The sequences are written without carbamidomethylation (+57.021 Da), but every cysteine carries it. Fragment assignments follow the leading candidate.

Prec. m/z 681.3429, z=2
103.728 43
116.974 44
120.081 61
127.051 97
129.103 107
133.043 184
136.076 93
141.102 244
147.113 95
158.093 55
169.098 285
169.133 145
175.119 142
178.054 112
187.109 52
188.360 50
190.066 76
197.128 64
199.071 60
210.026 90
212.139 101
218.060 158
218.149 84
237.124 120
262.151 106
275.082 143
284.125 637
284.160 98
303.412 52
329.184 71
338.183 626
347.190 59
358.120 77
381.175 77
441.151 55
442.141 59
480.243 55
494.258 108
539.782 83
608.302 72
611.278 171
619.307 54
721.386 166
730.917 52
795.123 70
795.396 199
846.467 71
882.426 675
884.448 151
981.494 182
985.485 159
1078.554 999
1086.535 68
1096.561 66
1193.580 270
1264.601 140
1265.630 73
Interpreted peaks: 1078.554: y10, 882.426: y8, 284.125: b3, 169.098: b2, 1193.580: y11, 141.102: a2, 795.396: y7, 981.494: y9, 611.278: y5, 169.133: internal PV-CO, 175.119: y1, 1264.601: y12, 262.151: y2, 284.160: internal PVS, 136.076: imm(Y), 539.782: y10 2+, 381.175: b4, 329.184: internal SLAG, 197.128: internal PV, 158.093: y1-NH3, 480.243: b5, 187.109: internal VS
Suggested sequence: PADPVSLAGYESR
ID confidence: 90%
Modifications: none
Formula: C59H92N16O21
Calculated mass: 1360.6623 Da
Precursor mass error: +6.6 ppm
Matched intensity: 57%
Cleavages seen: 9 of 12
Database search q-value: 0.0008
Measured neutral mass: 1360.671 Da
Order not shown by the fragments: L7-A8, G9-E11

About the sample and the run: For digestion, trypsin was used. Run on Q Exactive, fragmented with HCD.